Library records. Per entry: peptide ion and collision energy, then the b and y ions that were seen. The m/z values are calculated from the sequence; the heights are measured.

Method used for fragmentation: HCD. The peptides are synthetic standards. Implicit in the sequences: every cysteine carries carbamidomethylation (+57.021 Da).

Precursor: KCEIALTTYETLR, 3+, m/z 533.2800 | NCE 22
175.119 50 y1+
288.203 60 y2+
301.652 50 b5++
341.182 260 y5++
358.194 90 b6++
389.251 320 y3+
391.706 340 y6++
408.718 240 b7++
418.175 20 b3+
442.230 300 y7++
459.242 10 b8++
498.772 40 y8++
518.293 999 y4+
531.260 100 b4+
540.773 20 b9++
602.297 669 b5+
605.295 30 b10++
655.818 20 b11++
681.357 949 y5+
715.381 649 b6+
782.404 589 y6+
816.428 200 b7+
883.452 260 y7+
917.476 150 b8+
996.536 20 y8+

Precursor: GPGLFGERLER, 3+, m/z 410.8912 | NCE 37
155.081 260 b2+
175.119 569 y1+
212.103 150 b3+
287.177 130 y4++
304.162 50 y2+
351.698 10 y5++
380.209 120 y6++
417.246 120 y3+
453.743 320 y7++
510.285 150 y8++
538.796 999 y9++
587.322 20 y10++
759.411 20 y6+
906.479 10 y7+

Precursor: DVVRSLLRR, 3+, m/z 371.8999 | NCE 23
175.119 590 y1+
215.103 363 b2+
222.656 45 y3++
279.198 45 y4++
322.714 91 y5++
331.220 91 y2+
400.764 91 y6++
444.304 136 y3+
450.299 908 y7++
470.290 999 b8++
557.304 91 b5+
557.388 91 y4+
644.420 136 y5+
670.388 91 b6+

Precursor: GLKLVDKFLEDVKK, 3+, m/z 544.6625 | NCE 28
147.113 488 y1+
171.113 133 b2+
275.208 111 y2+
299.208 89 b3+
366.219 67 y6++
374.276 289 y3+
412.292 289 b4+
439.753 289 y7++
451.279 200 b8++
489.303 155 y4+
503.800 222 y8++
507.821 133 b9++
511.360 178 b5+
561.314 200 y9++
572.342 67 b10++
610.848 466 y10++
618.346 400 y5+
626.387 222 b6+
629.856 377 b11++
667.390 999 y11++
679.390 111 b12++
731.430 955 y6+
743.437 155 b13++
754.482 155 b7+
878.498 200 y7+
901.551 22 b8+
1357.773 44 b12+

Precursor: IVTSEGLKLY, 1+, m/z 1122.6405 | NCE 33
213.160 170 b2+
295.165 30 y2+
314.207 110 b3+
401.239 30 b4+
423.260 500 y3+
530.282 90 b5+
536.344 80 y4+
587.304 569 b6+
593.366 180 y5+
700.388 360 b7+
722.408 90 y6+
809.440 110 y7+
828.483 280 b8+
910.488 170 y8+
941.567 999 b9+
1009.556 20 y9+

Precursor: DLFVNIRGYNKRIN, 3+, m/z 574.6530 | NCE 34
133.061 29 y1+
229.118 275 b2+
376.187 58 b3+
510.789 29 y8++
567.331 58 y9++
624.352 420 y10++
673.886 622 y11++
738.907 174 b12++
747.420 999 y12++
864.469 14 y7+

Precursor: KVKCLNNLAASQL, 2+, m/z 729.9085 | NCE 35
132.102 275 y1+
228.171 550 b2+
260.160 999 y2+
347.193 600 y3+
356.266 275 b3+
372.215 75 b6++
418.230 125 y4+
429.237 325 b7++
485.779 375 b8++
489.267 125 y5+
516.296 175 b4+
521.297 575 b9++
556.816 425 b10++
600.332 250 b11++
629.380 400 b5+
664.361 150 b12++
716.394 50 y7+
743.423 575 b6+
857.466 500 b7+
970.550 724 b8+
1041.587 899 b9+
1112.625 800 b10+
1199.656 425 b11+
1231.646 50 y11+

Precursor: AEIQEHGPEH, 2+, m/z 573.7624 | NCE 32
156.077 999 y1+
201.087 729 b2+
439.194 509 y4+
473.723 569 y8++
576.253 629 y5+
705.295 370 y6+
708.331 190 b6+
833.354 390 y7+
946.438 460 y8+
991.448 230 b9+

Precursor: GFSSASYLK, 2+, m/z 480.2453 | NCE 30
147.113 130 y1+
205.097 300 b2+
260.197 140 y2+
292.129 50 b3+
423.260 80 y3+
450.198 20 b5+
510.292 170 y4+
581.329 210 y5+
668.361 310 y6+
755.393 999 y7+

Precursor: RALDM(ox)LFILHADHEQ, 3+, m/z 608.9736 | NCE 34
147.076 450 y1+
228.146 30 b2+
276.119 100 y2+
302.150 430 b5++
341.230 50 b3+
358.692 110 b6++
368.654 400 y6++
413.178 310 y3+
425.196 190 y7++
432.226 110 b7++
456.257 689 b4+
481.738 50 y8++
488.768 30 b8++
528.205 220 y4+
555.272 40 y9++
599.242 539 y5+
603.292 939 b5+
613.839 100 b10++
649.358 70 b11++
706.871 420 b12++
716.376 999 b6+
736.301 849 y6+
775.401 140 b13++
839.922 100 b14++
849.385 589 y7+
863.444 659 b7+
962.469 220 y8+
976.528 370 b8+
1089.613 280 b9+
1109.537 110 y9+
1226.671 20 b10+
1412.735 30 b12+